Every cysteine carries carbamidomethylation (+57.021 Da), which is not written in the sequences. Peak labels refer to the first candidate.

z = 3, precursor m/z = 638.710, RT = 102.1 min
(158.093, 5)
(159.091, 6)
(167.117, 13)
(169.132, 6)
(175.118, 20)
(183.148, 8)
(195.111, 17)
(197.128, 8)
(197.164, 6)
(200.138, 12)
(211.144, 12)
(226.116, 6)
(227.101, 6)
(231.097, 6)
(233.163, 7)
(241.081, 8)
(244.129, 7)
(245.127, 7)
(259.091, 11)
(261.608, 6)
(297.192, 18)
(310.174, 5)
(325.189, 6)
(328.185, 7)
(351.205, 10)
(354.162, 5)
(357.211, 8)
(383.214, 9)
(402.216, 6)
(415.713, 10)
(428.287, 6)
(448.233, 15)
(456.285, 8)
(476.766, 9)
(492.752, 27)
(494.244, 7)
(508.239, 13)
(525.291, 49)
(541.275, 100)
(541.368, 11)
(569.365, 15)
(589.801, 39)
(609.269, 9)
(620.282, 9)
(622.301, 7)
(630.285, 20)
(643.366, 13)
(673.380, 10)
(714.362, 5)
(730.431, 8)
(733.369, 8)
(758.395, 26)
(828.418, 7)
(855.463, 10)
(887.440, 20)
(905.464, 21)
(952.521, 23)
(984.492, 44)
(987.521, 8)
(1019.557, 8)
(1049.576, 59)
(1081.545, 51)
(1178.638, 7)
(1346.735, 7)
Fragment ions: 175.12 = y1 +R, 855.46 = y7, 952.52 = y8 +P, 476.77 = y8 2+, 1049.58 = y9 +P, 525.29 = y9 2+, 673.38 = y12 2+ +PAK, 244.13 = b2 +KD, 456.29 = b4 +VI, 569.37 = b5 +I, 158.09 = y1-NH3, 226.12 = b2-H2O, 227.10 = b2-NH3, 325.19 = b3-H2O, 428.29 = a4, 541.37 = a5, 297.19 = internal PAK, 328.19 = internal DVI
Ranking:
1. KDVIIPAKPPVSFFSLR, 90%
PTMs: none
Elemental formula: C92H148N22O22
Intensity explained: 29%
Cleavages seen: 7 of 16
From protein: Thioredoxin domain-containing protein 11 (TXNDC11, Q6PKC3)
Location: 88-104
Taxon: Homo sapiens
Specificity: one end was not made by the enzyme
Stretches of unproven order: K1-D2, V3-I4, P6-K8, V11-L16

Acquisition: Sample species: Homo sapiens. Recorded for this sample: material: retinal pigment epithelium, organelle-enriched fraction; clinical group: no AMD (Minnesota Grading System stage 1). For digestion, trypsin was used. Measurements were performed with Orbitrap Fusion Lumos as the instrument.